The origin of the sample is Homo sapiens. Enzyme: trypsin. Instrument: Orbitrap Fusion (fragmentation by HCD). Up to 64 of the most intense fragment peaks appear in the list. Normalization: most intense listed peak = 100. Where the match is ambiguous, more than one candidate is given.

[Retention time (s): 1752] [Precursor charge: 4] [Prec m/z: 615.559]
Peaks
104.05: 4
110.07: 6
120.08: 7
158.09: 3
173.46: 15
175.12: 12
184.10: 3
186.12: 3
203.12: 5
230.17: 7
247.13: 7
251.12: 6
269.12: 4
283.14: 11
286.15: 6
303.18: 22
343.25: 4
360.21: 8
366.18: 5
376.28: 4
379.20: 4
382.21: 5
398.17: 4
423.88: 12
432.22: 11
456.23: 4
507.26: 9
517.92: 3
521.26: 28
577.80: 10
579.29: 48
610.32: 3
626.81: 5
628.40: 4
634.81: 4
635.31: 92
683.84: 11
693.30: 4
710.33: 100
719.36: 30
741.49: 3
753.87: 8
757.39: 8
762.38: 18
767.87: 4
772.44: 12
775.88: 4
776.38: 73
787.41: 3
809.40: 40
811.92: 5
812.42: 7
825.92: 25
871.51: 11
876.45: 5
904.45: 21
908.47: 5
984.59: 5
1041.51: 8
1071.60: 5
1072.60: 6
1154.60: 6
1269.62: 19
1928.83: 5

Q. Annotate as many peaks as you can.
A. 175.12 y_1 +R, 303.18 y_2 +Q, 432.22 y_3 +E, 579.29 y_4 +F, 710.33 y_5 +M, 809.40 y_6 +V, 908.47 y_7 +V, 610.32 b_3 +(tmt)-EHN, 757.39 b_4 +F, 379.20 b_4^2, 904.45 b_5 +F, 1041.51 b_6 +H, 521.26 b_6^2, 1154.60 b_7 +L, 577.80 b_7^2, 1269.62 b_8 +D, 635.31 b_8^2, 423.88 b_8^3, 683.84 b_9^2 +P, 456.23 b_9^3, 719.36 b_10^2 +A, 776.38 b_11^2 +N, 517.92 b_11^3, 825.92 b_12^2 +V, 158.09 y_1-17, 286.15 y_2-17, 693.30 y_5-17, 626.81 b_8-17^2, 767.87 b_11-17^2, 876.45 a_5, 283.14 int PAN, 366.18 int HLD, 382.21 int PANV, 398.17 int DPAN, 104.05 imm. M, 110.07 imm. H, 120.08 imm. F, 230.17 cleaved tag

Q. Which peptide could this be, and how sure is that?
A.
- (tmt)-EHNFFHLDPANVVMFEQR (secure)